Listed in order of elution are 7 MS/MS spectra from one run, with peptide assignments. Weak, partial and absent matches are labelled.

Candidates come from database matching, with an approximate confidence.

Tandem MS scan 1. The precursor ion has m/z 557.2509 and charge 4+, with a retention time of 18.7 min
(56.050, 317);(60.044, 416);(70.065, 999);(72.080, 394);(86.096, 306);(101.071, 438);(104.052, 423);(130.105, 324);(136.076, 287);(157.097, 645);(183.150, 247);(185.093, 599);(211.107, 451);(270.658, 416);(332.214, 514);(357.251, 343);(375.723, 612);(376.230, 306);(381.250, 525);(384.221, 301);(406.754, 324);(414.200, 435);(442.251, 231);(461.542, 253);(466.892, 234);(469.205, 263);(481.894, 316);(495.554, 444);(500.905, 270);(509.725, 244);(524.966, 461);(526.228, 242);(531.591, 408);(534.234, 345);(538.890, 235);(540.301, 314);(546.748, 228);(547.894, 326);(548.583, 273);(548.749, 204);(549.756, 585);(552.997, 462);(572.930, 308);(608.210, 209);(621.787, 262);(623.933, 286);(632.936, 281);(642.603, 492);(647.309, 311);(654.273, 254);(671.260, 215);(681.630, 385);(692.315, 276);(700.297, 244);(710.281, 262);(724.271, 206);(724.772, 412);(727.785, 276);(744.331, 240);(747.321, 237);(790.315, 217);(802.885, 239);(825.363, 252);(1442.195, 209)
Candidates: unassigned

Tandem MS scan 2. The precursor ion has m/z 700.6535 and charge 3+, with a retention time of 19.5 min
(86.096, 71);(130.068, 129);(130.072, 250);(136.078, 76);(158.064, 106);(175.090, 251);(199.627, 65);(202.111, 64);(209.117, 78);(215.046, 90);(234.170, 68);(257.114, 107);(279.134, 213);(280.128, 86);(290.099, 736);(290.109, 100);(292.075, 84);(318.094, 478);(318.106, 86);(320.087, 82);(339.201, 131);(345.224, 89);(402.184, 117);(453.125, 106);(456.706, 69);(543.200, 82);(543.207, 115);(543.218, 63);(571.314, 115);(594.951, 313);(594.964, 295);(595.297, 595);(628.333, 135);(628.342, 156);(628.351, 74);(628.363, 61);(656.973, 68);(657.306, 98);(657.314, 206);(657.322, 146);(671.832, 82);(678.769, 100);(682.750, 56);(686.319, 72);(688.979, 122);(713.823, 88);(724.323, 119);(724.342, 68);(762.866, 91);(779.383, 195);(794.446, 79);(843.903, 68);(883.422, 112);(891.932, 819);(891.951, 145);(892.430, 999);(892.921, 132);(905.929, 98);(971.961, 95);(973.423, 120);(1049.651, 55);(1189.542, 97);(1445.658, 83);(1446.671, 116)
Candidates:
1) (+26.02)-MC(+57.02)PQLQQYEMHGPEGLR (tentative, 40%)
2) another sequence or form (tentative, 60%)
Labelled peaks:
(86.096, 71) = imm L/I;(130.068, 129) = a1;(130.072, 250) = unassigned;(136.078, 76) = imm Y;(158.064, 106) = b1;(175.090, 251) = unassigned;(199.627, 65) = unassigned;(202.111, 64) = unassigned;(209.117, 78) = unassigned;(215.046, 90) = unassigned;(234.170, 68) = unassigned;(257.114, 107) = unassigned;(279.134, 213) = unassigned;(280.128, 86) = unassigned;(290.099, 736) = a2;(290.109, 100) = unassigned;(292.075, 84) = unassigned;(318.094, 478) = b2;(318.106, 86) = unassigned;(320.087, 82) = unassigned;(339.201, 131) = int PQL;(345.224, 89) = y3;(402.184, 117) = unassigned;(453.125, 106) = unassigned;(456.706, 69) = unassigned;(543.200, 82) = unassigned;(543.207, 115) = b4;(543.218, 63) = unassigned;(571.314, 115) = y5;(594.951, 313) = unassigned;(594.964, 295) = unassigned;(595.297, 595) = unassigned;(628.333, 135) = unassigned;(628.342, 156) = y6;(628.351, 74) = unassigned;(628.363, 61) = unassigned;(656.973, 68) = unassigned;(657.306, 98) = unassigned;(657.314, 206) = unassigned;(657.322, 146) = unassigned;(671.832, 82) = unassigned;(678.769, 100) = unassigned;(682.750, 56) = unassigned;(686.319, 72) = unassigned;(688.979, 122) = unassigned;(713.823, 88) = y12-H2O^2+;(724.323, 119) = unassigned;(724.342, 68) = unassigned;(762.866, 91) = unassigned;(779.383, 195) = y13^2+;(794.446, 79) = unassigned;(843.903, 68) = unassigned;(883.422, 112) = y15-NH3^2+;(891.932, 819) = y15^2+;(891.951, 145) = unassigned;(892.430, 999) = y15^2+ 13C;(892.921, 132) = unassigned;(905.929, 98) = unassigned;(971.961, 95) = y16^2+;(973.423, 120) = unassigned;(1049.651, 55) = unassigned;(1189.542, 97) = unassigned;(1445.658, 83) = unassigned;(1446.671, 116) = unassigned

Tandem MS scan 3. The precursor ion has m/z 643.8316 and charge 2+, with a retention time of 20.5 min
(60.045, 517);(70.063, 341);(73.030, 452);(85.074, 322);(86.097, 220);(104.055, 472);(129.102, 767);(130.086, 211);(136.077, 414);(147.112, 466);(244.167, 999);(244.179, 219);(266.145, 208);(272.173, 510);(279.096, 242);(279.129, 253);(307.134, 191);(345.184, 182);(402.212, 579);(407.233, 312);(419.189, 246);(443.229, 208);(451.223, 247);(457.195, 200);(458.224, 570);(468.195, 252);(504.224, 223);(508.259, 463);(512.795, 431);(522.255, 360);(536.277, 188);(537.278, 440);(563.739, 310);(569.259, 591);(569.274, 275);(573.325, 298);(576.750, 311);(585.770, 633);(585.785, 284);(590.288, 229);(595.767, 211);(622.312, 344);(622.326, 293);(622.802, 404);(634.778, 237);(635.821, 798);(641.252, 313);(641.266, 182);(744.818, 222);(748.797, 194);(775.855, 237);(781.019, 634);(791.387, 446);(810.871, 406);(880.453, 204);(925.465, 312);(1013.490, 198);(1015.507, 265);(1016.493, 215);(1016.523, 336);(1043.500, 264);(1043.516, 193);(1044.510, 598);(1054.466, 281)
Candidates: no reliable match

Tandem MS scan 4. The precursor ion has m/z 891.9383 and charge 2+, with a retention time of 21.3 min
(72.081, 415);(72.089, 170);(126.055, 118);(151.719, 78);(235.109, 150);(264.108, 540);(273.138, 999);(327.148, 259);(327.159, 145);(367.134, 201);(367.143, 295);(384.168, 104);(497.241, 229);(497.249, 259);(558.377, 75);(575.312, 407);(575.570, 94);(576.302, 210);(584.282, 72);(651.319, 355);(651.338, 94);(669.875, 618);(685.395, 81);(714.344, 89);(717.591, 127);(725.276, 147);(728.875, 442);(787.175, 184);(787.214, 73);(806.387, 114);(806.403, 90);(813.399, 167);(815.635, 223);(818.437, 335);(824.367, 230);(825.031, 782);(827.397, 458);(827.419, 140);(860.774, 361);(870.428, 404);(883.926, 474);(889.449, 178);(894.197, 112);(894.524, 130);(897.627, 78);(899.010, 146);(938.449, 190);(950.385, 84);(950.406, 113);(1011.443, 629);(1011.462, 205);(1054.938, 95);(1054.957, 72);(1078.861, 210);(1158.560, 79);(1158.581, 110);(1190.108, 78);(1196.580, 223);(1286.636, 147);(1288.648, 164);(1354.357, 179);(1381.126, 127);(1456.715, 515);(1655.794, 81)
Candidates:
1) (+26.02)-NWGLSFYADKPETTK (tentative, 60%)
2) another sequence or form (tentative, 40%)
Labelled peaks:
(72.081, 415) = unassigned;(72.089, 170) = unassigned;(126.055, 118) = unassigned;(151.719, 78) = unassigned;(235.109, 150) = unassigned;(264.108, 540) = unassigned;(273.138, 999) = unassigned;(327.148, 259) = b2;(327.159, 145) = unassigned;(367.134, 201) = unassigned;(367.143, 295) = b3-NH3;(384.168, 104) = b3;(497.241, 229) = unassigned;(497.249, 259) = b4;(558.377, 75) = unassigned;(575.312, 407) = y5;(575.570, 94) = unassigned;(576.302, 210) = unassigned;(584.282, 72) = b5;(651.319, 355) = unassigned;(651.338, 94) = unassigned;(669.875, 618) = unassigned;(685.395, 81) = y6-H2O;(714.344, 89) = unassigned;(717.591, 127) = unassigned;(725.276, 147) = unassigned;(728.875, 442) = y13^2+;(787.175, 184) = unassigned;(787.214, 73) = unassigned;(806.387, 114) = unassigned;(806.403, 90) = unassigned;(813.399, 167) = y14-NH3^2+;(815.635, 223) = unassigned;(818.437, 335) = y7;(824.367, 230) = unassigned;(825.031, 782) = unassigned;(827.397, 458) = unassigned;(827.419, 140) = unassigned;(860.774, 361) = unassigned;(870.428, 404) = unassigned;(883.926, 474) = unassigned;(889.449, 178) = y8;(894.197, 112) = unassigned;(894.524, 130) = unassigned;(897.627, 78) = unassigned;(899.010, 146) = unassigned;(938.449, 190) = unassigned;(950.385, 84) = unassigned;(950.406, 113) = unassigned;(1011.443, 629) = unassigned;(1011.462, 205) = unassigned;(1054.938, 95) = unassigned;(1054.957, 72) = unassigned;(1078.861, 210) = unassigned;(1158.560, 79) = unassigned;(1158.581, 110) = unassigned;(1190.108, 78) = unassigned;(1196.580, 223) = unassigned;(1286.636, 147) = y11;(1288.648, 164) = unassigned;(1354.357, 179) = unassigned;(1381.126, 127) = unassigned;(1456.715, 515) = y13;(1655.794, 81) = unassigned

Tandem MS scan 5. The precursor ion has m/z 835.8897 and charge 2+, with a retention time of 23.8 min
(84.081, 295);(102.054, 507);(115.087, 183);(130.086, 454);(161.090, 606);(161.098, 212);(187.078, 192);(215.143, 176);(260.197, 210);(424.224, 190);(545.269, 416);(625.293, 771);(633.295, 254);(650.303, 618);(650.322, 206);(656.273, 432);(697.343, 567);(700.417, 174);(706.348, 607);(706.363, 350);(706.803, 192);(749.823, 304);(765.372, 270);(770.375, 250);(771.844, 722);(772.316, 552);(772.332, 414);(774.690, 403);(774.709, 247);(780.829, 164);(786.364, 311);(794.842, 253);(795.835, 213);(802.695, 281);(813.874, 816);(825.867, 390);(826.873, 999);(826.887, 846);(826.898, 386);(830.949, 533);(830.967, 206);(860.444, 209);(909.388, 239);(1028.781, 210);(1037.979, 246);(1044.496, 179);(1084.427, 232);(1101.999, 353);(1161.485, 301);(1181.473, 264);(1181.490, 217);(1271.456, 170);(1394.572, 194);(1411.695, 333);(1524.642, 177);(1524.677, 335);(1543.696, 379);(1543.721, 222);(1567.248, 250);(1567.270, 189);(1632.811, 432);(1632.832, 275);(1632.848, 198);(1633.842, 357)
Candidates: no peptide assigned

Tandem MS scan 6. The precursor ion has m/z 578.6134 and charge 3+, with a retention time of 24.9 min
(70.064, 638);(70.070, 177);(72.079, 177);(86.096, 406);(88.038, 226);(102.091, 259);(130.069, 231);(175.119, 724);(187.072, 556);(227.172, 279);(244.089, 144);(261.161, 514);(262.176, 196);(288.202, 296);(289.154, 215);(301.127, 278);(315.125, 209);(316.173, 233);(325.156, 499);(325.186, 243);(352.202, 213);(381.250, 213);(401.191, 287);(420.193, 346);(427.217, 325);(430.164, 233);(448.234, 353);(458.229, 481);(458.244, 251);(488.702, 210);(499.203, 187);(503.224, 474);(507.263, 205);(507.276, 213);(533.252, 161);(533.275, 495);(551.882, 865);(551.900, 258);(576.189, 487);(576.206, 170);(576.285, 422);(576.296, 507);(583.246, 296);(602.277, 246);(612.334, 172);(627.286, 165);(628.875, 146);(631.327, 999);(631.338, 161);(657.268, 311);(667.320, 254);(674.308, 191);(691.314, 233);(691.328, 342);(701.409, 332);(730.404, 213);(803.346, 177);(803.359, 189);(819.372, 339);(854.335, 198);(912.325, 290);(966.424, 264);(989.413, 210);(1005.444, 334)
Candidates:
1) (+26.02)-YVMLPVADQDQC(+57.02)IR (good, 90%)
Labelled peaks:
(70.064, 638) = imm P;(70.070, 177) = unassigned;(72.079, 177) = imm V;(86.096, 406) = imm L/I;(88.038, 226) = imm D;(102.091, 259) = unassigned;(130.069, 231) = unassigned;(175.119, 724) = y1;(187.072, 556) = unassigned;(227.172, 279) = unassigned;(244.089, 144) = unassigned;(261.161, 514) = a2;(262.176, 196) = unassigned;(288.202, 296) = y2;(289.154, 215) = b2;(301.127, 278) = unassigned;(315.125, 209) = unassigned;(316.173, 233) = unassigned;(325.156, 499) = unassigned;(325.186, 243) = unassigned;(352.202, 213) = unassigned;(381.250, 213) = int LPVA;(401.191, 287) = y6-H2O^2+;(420.193, 346) = b3;(427.217, 325) = unassigned;(430.164, 233) = unassigned;(448.234, 353) = y3;(458.229, 481) = unassigned;(458.244, 251) = unassigned;(488.702, 210) = unassigned;(499.203, 187) = unassigned;(503.224, 474) = y8^2+;(507.263, 205) = unassigned;(507.276, 213) = unassigned;(533.252, 161) = unassigned;(533.275, 495) = b4;(551.882, 865) = unassigned;(551.900, 258) = unassigned;(576.189, 487) = unassigned;(576.206, 170) = unassigned;(576.285, 422) = unassigned;(576.296, 507) = y4;(583.246, 296) = unassigned;(602.277, 246) = unassigned;(612.334, 172) = unassigned;(627.286, 165) = unassigned;(628.875, 146) = unassigned;(631.327, 999) = unassigned;(631.338, 161) = unassigned;(657.268, 311) = unassigned;(667.320, 254) = unassigned;(674.308, 191) = unassigned;(691.314, 233) = y5;(691.328, 342) = unassigned;(701.409, 332) = unassigned;(730.404, 213) = unassigned;(803.346, 177) = unassigned;(803.359, 189) = unassigned;(819.372, 339) = y6;(854.335, 198) = unassigned;(912.325, 290) = unassigned;(966.424, 264) = unassigned;(989.413, 210) = unassigned;(1005.444, 334) = y8

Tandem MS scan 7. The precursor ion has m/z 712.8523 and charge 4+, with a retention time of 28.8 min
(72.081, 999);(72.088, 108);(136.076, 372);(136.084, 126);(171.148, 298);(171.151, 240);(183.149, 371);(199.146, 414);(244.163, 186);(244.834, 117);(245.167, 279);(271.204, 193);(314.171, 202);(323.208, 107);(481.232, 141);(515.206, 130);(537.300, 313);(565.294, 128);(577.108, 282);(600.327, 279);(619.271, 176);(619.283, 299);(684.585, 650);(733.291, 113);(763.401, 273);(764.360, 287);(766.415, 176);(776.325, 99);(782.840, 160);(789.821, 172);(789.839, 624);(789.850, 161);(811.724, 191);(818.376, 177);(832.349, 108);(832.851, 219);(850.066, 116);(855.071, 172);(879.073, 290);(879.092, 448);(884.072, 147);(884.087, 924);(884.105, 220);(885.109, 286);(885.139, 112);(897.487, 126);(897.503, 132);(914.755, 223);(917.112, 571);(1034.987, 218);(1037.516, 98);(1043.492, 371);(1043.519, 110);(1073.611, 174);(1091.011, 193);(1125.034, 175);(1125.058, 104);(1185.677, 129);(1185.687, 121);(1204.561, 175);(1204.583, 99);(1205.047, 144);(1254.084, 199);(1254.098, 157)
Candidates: no reliable match

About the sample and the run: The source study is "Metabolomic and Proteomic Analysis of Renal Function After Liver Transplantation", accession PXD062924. Material from Homo sapiens was analysed. Recorded for this sample: run type: pooled QC; method: iterative MS/MS, 8 µl injection, HSA/immunoglobulin depleted. The digesting enzyme was trypsin. Fragmentation type: CID.